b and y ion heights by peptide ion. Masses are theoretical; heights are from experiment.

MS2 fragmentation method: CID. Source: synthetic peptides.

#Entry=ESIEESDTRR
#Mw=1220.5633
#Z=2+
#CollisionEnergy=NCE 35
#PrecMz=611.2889
No.	mz	Intensity	assignment
1	175.12	9	y1
2	217.08	9	b2
3	317.67	14	y5^2
4	382.19	36	y6^2
5	432.27	73	y3
6	446.71	5	y7^2
7	459.21	5	b4
8	503.25	14	y8^2
9	547.29	100	y4
10	588.25	5	b5
11	634.33	14	y5
12	763.37	5	y6
13	790.31	14	b7
14	1047.46	18	b9

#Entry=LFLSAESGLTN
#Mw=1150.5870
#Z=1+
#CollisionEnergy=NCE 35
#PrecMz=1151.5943
No.	mz	Intensity	assignment
1	374.24	1	b3
2	461.28	2	b4
3	491.25	6	y5
4	620.29	10	y6
5	661.36	12	b6
6	691.33	10	y7
7	748.39	13	b7
8	778.36	13	y8
9	805.41	37	b8
10	891.44	18	y9
11	918.49	100	b9
12	1019.54	98	b10
13	1038.51	8	y10

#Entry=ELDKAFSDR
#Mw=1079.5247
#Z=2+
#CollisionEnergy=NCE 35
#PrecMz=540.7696
No.	mz	Intensity	assignment
1	175.12	25	y1
2	243.13	2	b2
3	262.63	1	y4^2
4	290.15	3	y2
5	298.15	1	y5^2
6	352.68	2	b6^2
7	358.16	3	b3
8	362.19	31	y6^2
9	377.18	23	y3
10	419.71	33	y7^2
11	453.71	2	b8^2
12	476.25	30	y8^2
13	486.26	6	b4
14	524.25	68	y4
15	557.29	8	b5
16	595.28	100	y5
17	704.36	6	b6
18	723.38	26	y6
19	791.39	2	b7
20	838.41	27	y7
21	906.42	18	b8

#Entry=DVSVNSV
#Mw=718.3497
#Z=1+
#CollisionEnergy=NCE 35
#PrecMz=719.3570
No.	mz	Intensity	assignment
1	215.10	3	b2
2	302.13	11	b3
3	319.16	26	y3
4	401.20	32	b4
5	418.23	11	y4
6	505.26	51	y5
7	515.25	46	b5
8	602.28	100	b6
9	604.33	4	y6

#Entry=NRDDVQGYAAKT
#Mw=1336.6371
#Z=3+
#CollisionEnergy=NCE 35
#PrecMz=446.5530
No.	mz	Intensity	assignment
1	136.08	4	b2^2
2	193.59	4	b3^2
3	195.62	2	y4^2
4	248.16	7	y2
5	271.15	5	b2
6	277.15	15	y5^2
7	300.64	15	b5^2
8	305.66	6	y6^2
9	319.20	18	y3
10	364.67	38	b6^2
11	369.69	12	y7^2
12	390.23	77	y4
13	393.18	13	b7^2
14	419.23	4	y8^2
15	474.71	34	b8^2
16	476.74	2	y9^2
17	501.21	15	b4
18	510.23	8	b9^2
19	545.75	6	b10^2
20	553.30	29	y5
21	600.27	18	b5
22	610.32	100	y6
23	612.30	6	y11^2
24	728.33	9	b6
25	738.38	2	y7
26	785.35	12	b7
27	948.42	2	b8
28	1019.45	1	b9
29	1090.49	6	b10

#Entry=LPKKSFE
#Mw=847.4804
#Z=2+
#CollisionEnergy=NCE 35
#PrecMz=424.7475
No.	mz	Intensity	assignment
1	148.06	4	y1
2	211.14	6	b2
3	295.13	4	y2
4	319.68	14	y5^2
5	339.24	2	b3
6	351.22	8	b6^2
7	368.21	100	y6^2
8	382.16	1	y3
9	467.33	2	b4
10	510.26	6	y4
11	554.37	2	b5
12	638.35	20	y5
13	701.43	7	b6
14	735.40	25	y6

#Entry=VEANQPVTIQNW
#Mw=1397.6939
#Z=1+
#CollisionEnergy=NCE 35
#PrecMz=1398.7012
No.	mz	Intensity	assignment
1	447.20	1	y3
2	542.26	4	b5
3	639.31	8	b6
4	661.33	5	y5
5	738.38	41	b7
6	839.43	16	b8
7	857.45	96	y7
8	952.51	100	b9
9	985.51	14	y8
10	1080.57	38	b10
11	1099.55	8	y9
12	1170.59	26	y10
13	1194.61	49	b11
14	1299.63	1	y11

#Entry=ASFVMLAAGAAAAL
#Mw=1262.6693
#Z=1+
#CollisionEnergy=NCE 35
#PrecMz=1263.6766
No.	mz	Intensity	assignment
1	649.34	2	b6
2	720.37	5	b7
3	791.41	10	b8
4	848.43	10	b9
5	919.47	33	b10
6	990.51	49	b11
7	1061.54	80	b12
8	1132.58	100	b13

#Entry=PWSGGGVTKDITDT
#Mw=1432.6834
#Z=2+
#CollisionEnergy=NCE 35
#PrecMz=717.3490
No.	mz	Intensity	assignment
1	284.14	14	b2
2	336.14	3	y3
3	371.17	8	b3
4	428.19	2	b4
5	485.21	2	b5
6	493.24	5	b10^2
7	542.24	3	b6
8	549.78	5	b11^2
9	564.25	18	y5
10	600.31	11	b12^2
11	641.30	11	b7
12	657.82	100	b13^2
13	668.82	5	y13^2
14	692.35	5	y6
15	742.35	5	b8
16	793.39	11	y7
17	870.45	8	b9
18	892.46	3	y8
19	949.48	3	y9
20	985.47	8	b10
21	1006.51	3	y10
22	1063.53	5	y11
23	1098.56	20	b11
24	1150.56	23	y12
25	1199.61	6	b12

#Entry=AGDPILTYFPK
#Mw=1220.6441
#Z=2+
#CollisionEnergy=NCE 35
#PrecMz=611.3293
No.	mz	Intensity	assignment
1	244.09	38	b3
2	341.15	5	b4
3	391.23	31	y3
4	454.23	29	b5
5	547.30	60	y9^2
6	554.30	31	y4
7	567.31	69	b6
8	575.81	5	y10^2
9	655.34	76	y5
10	668.36	21	b7
11	768.43	55	y6
12	831.42	26	b8
13	881.51	12	y7
14	978.49	100	b9
15	1075.55	2	b10
16	1093.59	5	y9

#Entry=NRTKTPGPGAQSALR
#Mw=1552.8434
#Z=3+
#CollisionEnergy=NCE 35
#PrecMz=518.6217
No.	mz	Intensity	assignment
1	175.12	6	y1
2	271.15	6	b2
3	288.20	2	y2
4	301.17	5	b5^2
5	349.70	4	b6^2
6	359.24	6	y3
7	372.20	2	b3
8	378.21	9	b7^2
9	400.22	86	y8^2
10	426.74	3	b8^2
11	428.74	10	y9^2
12	446.27	44	y4
13	455.25	5	b9^2
14	477.26	100	y10^2
15	490.77	12	b10^2
16	500.29	42	b4
17	527.79	9	y11^2
18	554.80	5	b11^2
19	574.33	31	y5
20	591.83	1	y12^2
21	598.31	5	b12^2
22	601.34	21	b5
23	633.83	10	b13^2
24	642.36	6	y13^2
25	645.37	22	y6
26	690.37	12	b14^2
27	698.39	1	b6
28	702.39	29	y7
29	720.41	2	y14^2
30	755.42	29	b7
31	799.44	32	y8
32	856.46	20	y9
33	953.52	8	y10

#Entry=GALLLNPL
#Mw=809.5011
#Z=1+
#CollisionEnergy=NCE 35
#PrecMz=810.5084
No.	mz	Intensity	assignment
1	229.15	1	y2
2	343.20	14	y3
3	355.23	9	b4
4	456.28	4	y4
5	468.32	24	b5
6	569.37	6	y5
7	582.36	100	b6
8	679.41	6	b7
9	682.45	8	y6